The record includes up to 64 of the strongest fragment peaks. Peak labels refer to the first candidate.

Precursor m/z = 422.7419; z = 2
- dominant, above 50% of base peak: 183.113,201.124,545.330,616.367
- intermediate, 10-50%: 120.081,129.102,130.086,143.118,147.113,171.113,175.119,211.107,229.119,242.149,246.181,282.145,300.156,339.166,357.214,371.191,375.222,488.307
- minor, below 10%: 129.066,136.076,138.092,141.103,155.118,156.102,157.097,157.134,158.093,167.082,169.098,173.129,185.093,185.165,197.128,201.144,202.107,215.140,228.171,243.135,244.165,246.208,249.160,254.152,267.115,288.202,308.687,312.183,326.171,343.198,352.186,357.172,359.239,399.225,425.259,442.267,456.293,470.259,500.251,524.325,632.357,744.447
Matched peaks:
- y1 +K, 147.113
- y2 +V, 246.181
- y3 +E, 375.222
- y4 +L, 488.307
- y5 +G, 545.330
- y6 +A, 616.367
- y6 2+, 308.687
- b2 +EV, 229.119
- b3 +A, 300.156
- b5 +GL, 470.259
- y1-H2O, 129.102
- y1-NH3, 130.086
- y2-H2O, 228.171
- y3-H2O, 357.214
- b2-H2O, 211.107
- b3-H2O, 282.145
- b4-H2O, 339.166
- a2, 201.124
- a5, 442.267
- int AG, 129.066
- int VA-CO, 143.118
- int VA, 171.113
- int LE-CO, 215.140
- int AGL, 242.149
- int LE, 243.135
- int AGLE, 371.191
- int GLEV, 399.225
Proposed peptide: EVAGLEVK
Chance of being right: 99%
Next best: -
PTMs: none | Molecular formula: C37H65N9O13 | Monoisotopic mass: 843.4702 Da | Error: -1.1 ppm | Share of listed intensity explained: 67% | Bond coverage: 6 of 7 | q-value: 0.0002 | Neutral mass: 843.469 Da

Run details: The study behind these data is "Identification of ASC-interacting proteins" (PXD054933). Taxon: Mus musculus. Immunoprecipitation-mass spectrometry with an anti-ASC antibody was used to find proteins that interact with ASC during NLRP3 inflammasome stimulation. Wild-type and Asc knockout mouse bone marrow-derived macrophages were stimulated with LPS and ATP. The knockout IP serves as the background control. Sample conditions: material: bone marrow-derived macrophages; genotype: wild type; treatment: LPS plus ATP; dose: LPS 500 ng/mL, ATP 5 mM; extract: anti-ASC immunoprecipitation. Digestion was done with trypsin. Mass spectrometer: Q Exactive HF. Fragmentation method: HCD.